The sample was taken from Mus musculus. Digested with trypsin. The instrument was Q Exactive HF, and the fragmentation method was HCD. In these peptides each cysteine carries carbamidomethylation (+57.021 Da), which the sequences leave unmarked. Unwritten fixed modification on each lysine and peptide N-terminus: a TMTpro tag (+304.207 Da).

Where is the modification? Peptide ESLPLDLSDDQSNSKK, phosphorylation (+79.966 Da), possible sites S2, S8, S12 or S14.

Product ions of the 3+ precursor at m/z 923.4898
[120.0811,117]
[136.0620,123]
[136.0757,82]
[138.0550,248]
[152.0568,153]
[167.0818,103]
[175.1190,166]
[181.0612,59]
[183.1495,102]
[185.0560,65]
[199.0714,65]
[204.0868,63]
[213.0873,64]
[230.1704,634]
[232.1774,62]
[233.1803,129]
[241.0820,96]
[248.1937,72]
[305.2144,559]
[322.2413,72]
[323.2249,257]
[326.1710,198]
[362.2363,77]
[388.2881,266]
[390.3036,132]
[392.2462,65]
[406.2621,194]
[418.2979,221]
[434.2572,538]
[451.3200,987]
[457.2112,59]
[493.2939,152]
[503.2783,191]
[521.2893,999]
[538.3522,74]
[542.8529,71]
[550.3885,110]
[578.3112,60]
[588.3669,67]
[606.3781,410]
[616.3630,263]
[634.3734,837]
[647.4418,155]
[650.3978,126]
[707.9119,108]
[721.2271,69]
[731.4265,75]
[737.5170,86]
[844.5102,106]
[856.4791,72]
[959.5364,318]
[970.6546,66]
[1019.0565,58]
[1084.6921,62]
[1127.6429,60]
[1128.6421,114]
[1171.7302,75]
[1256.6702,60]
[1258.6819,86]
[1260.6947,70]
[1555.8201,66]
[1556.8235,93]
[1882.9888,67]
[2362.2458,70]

The site of modification is S8; the peptide is ESLPLDLS(+79.97)DDQSNSKK. Compatible with y(6) 2+ at 650.3978, y(7) 2+ at 707.9119 and y(5) at 1171.7302: S8. Not compatible: S12. When tested against b(2) at 521.2893, b(3) at 634.3734 and b(6) at 959.5364, the placement at S8 holds and the placement at S2 does not. Putting the modification on S8 matches y(6) 2+ at 650.3978, y(7) 2+ at 707.9119 and y(5) at 1171.7302; putting it on S14 does not.

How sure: almost certain
Marked peaks: 521.2893 b(2) | 451.3200 y(1) | 634.3734 b(3) | 305.2144 whole tag | 434.2572 b(1) | 606.3781 a(3) | 959.5364 b(6) | 616.3630 b(3)-H2O | 326.1710 PLD internal | 406.2621 a(1) | 503.2783 b(2)-H2O | 493.2939 a(2) | 650.3978 y(6) 2+ | 707.9119 y(7) 2+ | 844.5102 b(5) | 1171.7302 y(5) | 731.4265 b(4) | 856.4791 y(10)-H3PO4 2+ | 542.8529 y(4) 2+ | 970.6546 y(3) | 1084.6921 y(4) | 1256.6702 b(9)-H3PO4 | 1019.0565 y(13)-H3PO4 2+